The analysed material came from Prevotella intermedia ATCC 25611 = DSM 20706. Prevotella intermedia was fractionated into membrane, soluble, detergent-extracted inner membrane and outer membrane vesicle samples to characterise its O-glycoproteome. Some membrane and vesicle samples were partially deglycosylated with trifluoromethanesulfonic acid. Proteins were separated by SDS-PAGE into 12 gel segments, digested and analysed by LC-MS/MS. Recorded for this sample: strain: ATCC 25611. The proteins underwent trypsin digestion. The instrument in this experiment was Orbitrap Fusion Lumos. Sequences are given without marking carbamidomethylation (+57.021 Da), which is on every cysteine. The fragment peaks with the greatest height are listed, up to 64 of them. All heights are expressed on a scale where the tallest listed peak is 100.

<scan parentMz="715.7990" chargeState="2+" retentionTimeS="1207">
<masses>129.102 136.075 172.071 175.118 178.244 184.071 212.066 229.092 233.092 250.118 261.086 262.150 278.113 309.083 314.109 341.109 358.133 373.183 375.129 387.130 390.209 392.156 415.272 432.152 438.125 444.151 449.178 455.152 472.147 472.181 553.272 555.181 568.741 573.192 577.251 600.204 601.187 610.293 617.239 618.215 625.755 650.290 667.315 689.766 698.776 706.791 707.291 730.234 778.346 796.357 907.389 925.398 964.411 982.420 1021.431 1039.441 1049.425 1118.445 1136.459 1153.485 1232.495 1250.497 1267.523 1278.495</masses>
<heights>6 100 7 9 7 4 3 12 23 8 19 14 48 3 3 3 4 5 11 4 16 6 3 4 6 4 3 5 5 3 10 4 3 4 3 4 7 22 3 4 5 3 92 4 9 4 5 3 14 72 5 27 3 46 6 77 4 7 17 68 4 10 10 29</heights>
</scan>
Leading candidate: YNNGGEEGGYQSR
Estimated confidence: high
PTMs: none; Elemental formula: C58H83N19O24; Calculated monoisotopic mass: 1429.5858 Da; Mass error: -1.7 ppm; Intensity explained: 82%; Order not shown by the fragments: none
Fragment assignments: 136.075 (Y immonium) | 172.071 (internal-NG) | 175.118 (y1) | 229.092 (internal-NN) | 250.118 (a2) | 261.086 (b2-17) | 262.150 (y2) | 278.113 (b2) | 358.133 (internal-NGGE) | 373.183 (y3-17) | 375.129 (b3-17) | 390.209 (y3) | 392.156 (b3) | 432.152 (b4-17) | 449.178 (b4) | 553.272 (y4) | 577.251 (y11^2) | 610.293 (y5) | 618.215 (b6-17) | 625.755 (y12-17^2) | 650.290 (y6-17) | 667.315 (y6) | 706.791 (prec-18^2) | 707.291 (prec-17^2) | 778.346 (y7-18) | 796.357 (y7) | 907.389 (y8-18) | 925.398 (y8) | 964.411 (y9-18) | 982.420 (y9) | 1021.431 (y10-18) | 1039.441 (y10) | 1136.459 (y11-17) | 1153.485 (y11) | 1250.497 (y12-17) | 1267.523 (y12)